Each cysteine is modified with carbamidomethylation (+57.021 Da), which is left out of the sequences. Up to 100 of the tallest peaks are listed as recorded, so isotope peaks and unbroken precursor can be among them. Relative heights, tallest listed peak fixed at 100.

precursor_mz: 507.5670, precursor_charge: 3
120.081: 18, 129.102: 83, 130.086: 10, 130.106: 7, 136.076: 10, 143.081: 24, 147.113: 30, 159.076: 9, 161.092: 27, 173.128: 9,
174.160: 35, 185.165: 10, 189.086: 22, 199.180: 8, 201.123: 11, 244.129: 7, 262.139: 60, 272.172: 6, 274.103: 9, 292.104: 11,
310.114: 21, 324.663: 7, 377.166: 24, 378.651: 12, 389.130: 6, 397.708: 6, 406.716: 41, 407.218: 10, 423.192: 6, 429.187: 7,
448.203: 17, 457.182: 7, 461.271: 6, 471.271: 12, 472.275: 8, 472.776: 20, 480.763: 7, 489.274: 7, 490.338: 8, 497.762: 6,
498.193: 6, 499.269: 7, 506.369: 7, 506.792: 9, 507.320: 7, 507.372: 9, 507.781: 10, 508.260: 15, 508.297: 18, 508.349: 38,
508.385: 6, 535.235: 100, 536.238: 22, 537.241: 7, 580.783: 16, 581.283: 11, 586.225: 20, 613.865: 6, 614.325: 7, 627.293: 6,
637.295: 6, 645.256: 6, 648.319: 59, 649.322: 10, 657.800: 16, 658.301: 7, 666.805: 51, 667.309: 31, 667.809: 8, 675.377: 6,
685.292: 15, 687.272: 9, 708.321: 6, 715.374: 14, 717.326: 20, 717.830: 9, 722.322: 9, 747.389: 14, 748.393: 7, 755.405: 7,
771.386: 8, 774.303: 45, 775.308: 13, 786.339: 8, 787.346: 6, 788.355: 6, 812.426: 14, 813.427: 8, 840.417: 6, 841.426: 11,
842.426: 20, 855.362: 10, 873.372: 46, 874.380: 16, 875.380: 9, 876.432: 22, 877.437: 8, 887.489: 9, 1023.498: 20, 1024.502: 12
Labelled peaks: 120.081 = imm(F); 129.102 = y1-H2O; 130.086 = y1-NH3; 130.106 = y1-H2O isotope; 147.113 = y1; 159.076 = internal TG; 161.092 = a2; 173.128 = internal LS-CO; 189.086 = b2; 201.123 = internal LS; 244.129 = y2-H2O; 262.139 = y2; 274.103 = internal TGD; 310.114 = internal GDH; 324.663 = y6 2+; 377.166 = y3; 378.651 = b7-H2O 2+; 389.130 = internal SADD; 448.203 = y4; 457.182 = internal GDHF; 498.193 = b5; 535.235 = y5; 536.238 = y5 isotope; 537.241 = y5 2nd isotope; 580.783 = y10 2+; 581.283 = y10 2+ isotope; 645.256 = b6; 648.319 = y6; 649.322 = y6 isotope; 657.800 = y12-H2O 2+; 658.301 = y12-H2O 2+ isotope; 666.805 = y12 2+; 667.309 = y12 2+ isotope; 667.809 = y12 2+ 2nd isotope; 708.321 = y13-H2O 2+; 717.326 = y13 2+; 717.830 = y13 2+ isotope; 747.389 = y7; 748.393 = y7 isotope; 774.303 = b7; 775.308 = b7 isotope; 855.362 = b8-H2O; 873.372 = b8; 874.380 = b8 isotope; 875.380 = b8 2nd isotope; 876.432 = y8; 877.437 = y8 isotope; 1023.498 = y9; 1024.502 = y9 isotope
Peptide: STGDHFEVLSADDK
Conf.: confident
Explained intensity: 63%; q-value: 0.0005; Residues whose order the peaks leave open: G3-D4

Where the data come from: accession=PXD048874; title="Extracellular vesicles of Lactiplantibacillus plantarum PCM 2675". Recorded for this sample: organism: Lactiplantibacillus plantarum; strain: PCM 2675; material: extracellular vesicles; medium: MRS agar. Digestion protease: trypsin. Measurements were performed with Q Exactive HF as the instrument.